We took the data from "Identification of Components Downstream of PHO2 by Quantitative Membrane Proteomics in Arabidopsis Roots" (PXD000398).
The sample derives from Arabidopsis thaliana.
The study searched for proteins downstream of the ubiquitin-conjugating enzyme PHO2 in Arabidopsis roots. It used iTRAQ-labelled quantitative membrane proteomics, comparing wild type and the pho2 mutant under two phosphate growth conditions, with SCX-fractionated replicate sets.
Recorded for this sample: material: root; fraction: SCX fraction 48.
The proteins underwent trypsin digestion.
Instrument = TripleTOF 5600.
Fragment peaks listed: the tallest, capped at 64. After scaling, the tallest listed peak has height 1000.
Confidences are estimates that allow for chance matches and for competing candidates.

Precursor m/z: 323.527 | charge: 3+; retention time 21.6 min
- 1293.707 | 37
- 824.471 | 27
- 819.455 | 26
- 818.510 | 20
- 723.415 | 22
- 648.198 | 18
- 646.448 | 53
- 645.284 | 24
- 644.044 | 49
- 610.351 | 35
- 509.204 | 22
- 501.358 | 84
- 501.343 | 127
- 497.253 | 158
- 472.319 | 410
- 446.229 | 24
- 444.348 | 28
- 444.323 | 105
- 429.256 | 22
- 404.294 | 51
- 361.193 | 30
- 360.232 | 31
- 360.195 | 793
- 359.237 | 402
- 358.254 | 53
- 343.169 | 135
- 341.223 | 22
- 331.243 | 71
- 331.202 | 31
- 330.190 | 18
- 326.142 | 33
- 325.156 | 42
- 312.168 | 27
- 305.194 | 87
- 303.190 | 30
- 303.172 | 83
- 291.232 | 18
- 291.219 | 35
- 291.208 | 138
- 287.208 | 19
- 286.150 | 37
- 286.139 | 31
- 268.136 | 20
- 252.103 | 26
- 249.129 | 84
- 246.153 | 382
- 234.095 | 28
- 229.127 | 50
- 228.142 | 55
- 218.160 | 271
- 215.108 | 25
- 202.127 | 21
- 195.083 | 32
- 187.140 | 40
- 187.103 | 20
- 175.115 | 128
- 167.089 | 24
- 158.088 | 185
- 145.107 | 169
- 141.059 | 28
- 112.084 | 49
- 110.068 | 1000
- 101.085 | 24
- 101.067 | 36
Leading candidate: [iTRAQ4plex]-TILHGGAR (high)
Modified residues: an iTRAQ 4-plex tag on the N-terminus
Elemental formula: C39[13C]3H73N14[15N]O11
Calculated monoisotopic mass: 967.5685 Da
Share of listed intensity explained: 77%
Bonds covered: 7 of 7
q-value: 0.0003
Order not fixed by the main ion series: none
Peaks accounted for: imm. H = 110.068, y4+ = 360.195, b3+ = 472.319, b2+ = 359.237, b1+ = 246.153, a1+ = 218.160, y1-NH3+ = 158.088, cleaved tag = 145.107, y5+ = 497.253, y4-NH3+ = 343.169, y1+ = 175.115, a3+ = 444.323, b4++ = 305.194, y5++ = 249.129, y3+ = 303.172, a2+ = 331.243, y2-H2O+ = 228.142, y2-NH3+ = 229.127, imm. R-NH3 = 112.084, y3-NH3+ = 286.150, HG internal = 195.083, HG-CO internal = 167.089, b2-H2O+ = 341.223, b6+ = 723.415